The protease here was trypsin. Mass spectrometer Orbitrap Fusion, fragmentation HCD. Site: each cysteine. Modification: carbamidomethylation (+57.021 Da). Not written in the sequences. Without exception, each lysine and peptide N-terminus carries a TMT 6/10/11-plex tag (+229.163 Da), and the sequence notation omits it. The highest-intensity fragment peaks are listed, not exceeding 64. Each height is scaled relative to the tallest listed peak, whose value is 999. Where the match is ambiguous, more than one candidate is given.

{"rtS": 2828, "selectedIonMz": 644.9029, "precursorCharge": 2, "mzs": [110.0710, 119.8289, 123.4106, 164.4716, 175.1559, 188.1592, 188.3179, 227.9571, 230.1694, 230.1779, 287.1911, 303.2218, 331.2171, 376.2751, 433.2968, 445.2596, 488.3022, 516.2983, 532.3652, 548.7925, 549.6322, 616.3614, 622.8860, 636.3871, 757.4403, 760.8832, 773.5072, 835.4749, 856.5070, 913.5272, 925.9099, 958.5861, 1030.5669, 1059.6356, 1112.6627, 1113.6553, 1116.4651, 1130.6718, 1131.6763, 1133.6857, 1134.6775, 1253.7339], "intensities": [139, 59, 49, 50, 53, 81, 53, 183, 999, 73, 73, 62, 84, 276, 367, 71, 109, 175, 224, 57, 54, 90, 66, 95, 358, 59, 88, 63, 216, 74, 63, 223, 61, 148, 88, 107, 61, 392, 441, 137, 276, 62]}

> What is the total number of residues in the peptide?
It contains 9 residues.

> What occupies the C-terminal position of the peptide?
Lysine [K].

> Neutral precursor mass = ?
In daltons, 1287.791, from (m/z − 1.00728) × 2.

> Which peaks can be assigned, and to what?
230.1694: intact tag, 303.2218: a1, 331.2171: b1, 376.2751: y1, 433.2968: y2, 445.2596: b3, 488.3022: a4, 516.2983: b4, 532.3652: y3, 636.3871: precursor-NH3++, 757.4403: b6, 773.5072: y5, 856.5070: b7, 913.5272: b8, 958.5861: y8

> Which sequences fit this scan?
1. TGGAQLVGK	very high, 99%

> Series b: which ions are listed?
b1, b3, b4, b6, b7 and b8.

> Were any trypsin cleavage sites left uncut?
None were missed.